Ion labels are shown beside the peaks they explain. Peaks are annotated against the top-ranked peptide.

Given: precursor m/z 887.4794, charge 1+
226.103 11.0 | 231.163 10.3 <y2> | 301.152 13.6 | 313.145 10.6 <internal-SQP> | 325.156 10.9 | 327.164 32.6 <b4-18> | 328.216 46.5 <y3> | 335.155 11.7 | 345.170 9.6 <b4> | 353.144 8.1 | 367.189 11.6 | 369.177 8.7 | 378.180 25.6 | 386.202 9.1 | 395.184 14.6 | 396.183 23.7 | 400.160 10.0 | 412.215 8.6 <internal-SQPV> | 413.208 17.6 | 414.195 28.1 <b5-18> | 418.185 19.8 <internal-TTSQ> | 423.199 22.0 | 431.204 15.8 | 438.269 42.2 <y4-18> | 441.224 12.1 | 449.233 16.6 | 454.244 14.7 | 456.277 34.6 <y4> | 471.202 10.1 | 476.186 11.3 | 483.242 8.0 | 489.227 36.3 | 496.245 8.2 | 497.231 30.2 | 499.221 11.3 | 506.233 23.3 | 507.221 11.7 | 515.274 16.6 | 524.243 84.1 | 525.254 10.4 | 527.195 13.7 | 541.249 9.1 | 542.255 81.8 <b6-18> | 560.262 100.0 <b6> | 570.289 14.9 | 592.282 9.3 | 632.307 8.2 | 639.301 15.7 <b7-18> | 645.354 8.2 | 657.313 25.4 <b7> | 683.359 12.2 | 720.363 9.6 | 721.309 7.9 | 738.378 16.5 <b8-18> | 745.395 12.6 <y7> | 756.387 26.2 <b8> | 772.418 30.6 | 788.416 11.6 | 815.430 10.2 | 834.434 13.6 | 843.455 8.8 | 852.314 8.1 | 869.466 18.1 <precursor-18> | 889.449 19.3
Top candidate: AATTSQPVL
Certainty: 95%
Protein: Breakpoint cluster region protein (BCR, P11274); Protein's organism: Homo sapiens; Observed mass: 886.472 Da; Residues the ladder does not order: none

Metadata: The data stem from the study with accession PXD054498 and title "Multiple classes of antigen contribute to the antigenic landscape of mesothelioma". Taxonomy: Homo sapiens. Conditions of this sample: material: pleural effusion cells; clinical group: epithelioid malignant pleural mesothelioma; extract: HLA class I peptides (W6/32 immunoprecipitation). Protease: none. Data were collected on Bruker Daltonics timsTOF series.